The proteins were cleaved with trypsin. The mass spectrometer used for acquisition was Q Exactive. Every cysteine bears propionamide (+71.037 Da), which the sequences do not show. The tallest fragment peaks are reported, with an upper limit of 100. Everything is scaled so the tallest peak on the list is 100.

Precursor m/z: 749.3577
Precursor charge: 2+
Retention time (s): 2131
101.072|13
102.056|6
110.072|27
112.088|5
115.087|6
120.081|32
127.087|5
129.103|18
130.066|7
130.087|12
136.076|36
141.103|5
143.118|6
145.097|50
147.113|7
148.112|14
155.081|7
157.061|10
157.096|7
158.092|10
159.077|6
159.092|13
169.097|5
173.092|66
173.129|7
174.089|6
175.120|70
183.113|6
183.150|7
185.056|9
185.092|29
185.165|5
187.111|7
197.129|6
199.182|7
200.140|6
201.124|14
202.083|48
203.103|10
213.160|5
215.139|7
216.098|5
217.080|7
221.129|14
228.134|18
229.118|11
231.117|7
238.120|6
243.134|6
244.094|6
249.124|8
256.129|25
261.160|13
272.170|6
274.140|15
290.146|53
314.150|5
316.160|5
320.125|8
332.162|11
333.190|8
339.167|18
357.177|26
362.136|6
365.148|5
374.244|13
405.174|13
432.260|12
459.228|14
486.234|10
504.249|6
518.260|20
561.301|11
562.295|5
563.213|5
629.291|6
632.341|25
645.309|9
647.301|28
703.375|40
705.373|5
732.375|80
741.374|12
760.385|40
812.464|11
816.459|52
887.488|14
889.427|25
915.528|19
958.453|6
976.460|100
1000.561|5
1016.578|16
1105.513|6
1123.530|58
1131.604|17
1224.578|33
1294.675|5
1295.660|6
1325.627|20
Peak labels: 175.120 (y1+ +R) | 290.146 (y2+ +D) | 405.174 (y3+ +D) | 518.260 (y4+ +L) | 647.301 (y5+ +E) | 760.385 (y6+ +L) | 889.427 (y7+ +E) | 976.460 (y8+ +S) | 1123.530 (y9+ +F) | 1224.578 (y10+ +T) | 1325.627 (y11+ +T) | 173.092 (b2+ +TA) | 274.140 (b3+ +T) | 158.092 (y1-NH3+) | 629.291 (y5-H2O+) | 958.453 (y8-H2O+) | 1105.513 (y9-H2O+) | 155.081 (b2-H2O+) | 256.129 (b3-H2O+) | 357.177 (b4-H2O+) | 504.249 (b5-H2O+) | 145.097 (a2+) | 185.092 (internal TT-H2O) | 201.124 (internal LD-CO) | 203.103 (internal TT) | 215.139 (internal EL-CO) | 217.080 (internal SE) | 221.129 (internal TF-CO) | 229.118 (internal LD) | 243.134 (internal EL) | 249.124 (internal TF) | 102.056 (immonium E) | 112.088 (immonium R-NH3) | 120.081 (immonium F)
Assignment: TATTFSELELDDR
How sure: almost certain, 99%
Not ruled out: none close
PTMs: none | Precursor error: +0.9 ppm